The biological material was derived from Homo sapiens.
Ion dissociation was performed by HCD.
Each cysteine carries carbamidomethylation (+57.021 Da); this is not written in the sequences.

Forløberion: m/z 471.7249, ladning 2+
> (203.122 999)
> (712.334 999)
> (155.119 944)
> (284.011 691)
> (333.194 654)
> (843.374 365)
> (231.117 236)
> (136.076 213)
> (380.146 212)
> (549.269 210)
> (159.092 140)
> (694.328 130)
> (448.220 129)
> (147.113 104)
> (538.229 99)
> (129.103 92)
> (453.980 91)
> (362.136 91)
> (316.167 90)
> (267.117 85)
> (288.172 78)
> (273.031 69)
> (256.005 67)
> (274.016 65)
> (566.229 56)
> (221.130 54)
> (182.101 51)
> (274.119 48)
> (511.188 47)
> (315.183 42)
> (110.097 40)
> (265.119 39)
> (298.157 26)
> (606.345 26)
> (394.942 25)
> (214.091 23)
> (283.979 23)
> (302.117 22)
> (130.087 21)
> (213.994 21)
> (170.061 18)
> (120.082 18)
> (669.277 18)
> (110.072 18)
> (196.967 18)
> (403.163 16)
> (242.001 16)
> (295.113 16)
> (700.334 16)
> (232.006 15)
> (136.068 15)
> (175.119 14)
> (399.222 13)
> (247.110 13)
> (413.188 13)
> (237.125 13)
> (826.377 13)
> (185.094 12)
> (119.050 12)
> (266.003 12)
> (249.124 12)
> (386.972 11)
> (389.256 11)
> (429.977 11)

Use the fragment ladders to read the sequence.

The neutral mass is 941.435 Da for the 2+ precursor at m/z 471.7249.

Series: y; read from: C-terminus; start: water plus a proton (19.018):
y1 147.113: +128.095 = K
y2 333.194: +186.081 = W
y3 448.220: +115.026 = D
y4 549.269: +101.049 = T
y5 712.334: +163.065 = Y
y6 843.374: +131.040 = M
Whole peptide (MH+) minus the last y ion: 99.07 = V

This spectrum was matched to VMYTDWK, which has a computed mass of 941.432 Da.

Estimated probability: 0.99
Assignments: 129.10 is y1-H2O, 130.09 is y1-NH3, 136.08 is imm. Y, 147.11 is y1, 159.09 is imm. W, 203.12 is a2, 231.12 is b2, 237.13 is YT-CO internal, 247.11 is YT-H2O internal, 265.12 is YT internal, 267.12 is MY-CO internal, 274.12 is DW-CO internal, 295.11 is MY internal, 302.12 is DW internal, 315.18 is y2-H2O, 316.17 is y2-NH3, 333.19 is y2, 362.14 is YTD-H2O internal, 380.15 is YTD internal, 403.16 is TDW internal, 413.19 is y6-H2O(2+), 448.22 is y3, 511.19 is MYTD internal, 549.27 is y4, 566.23 is YTDW internal, 694.33 is y5-H2O, 712.33 is y5, 843.37 is y6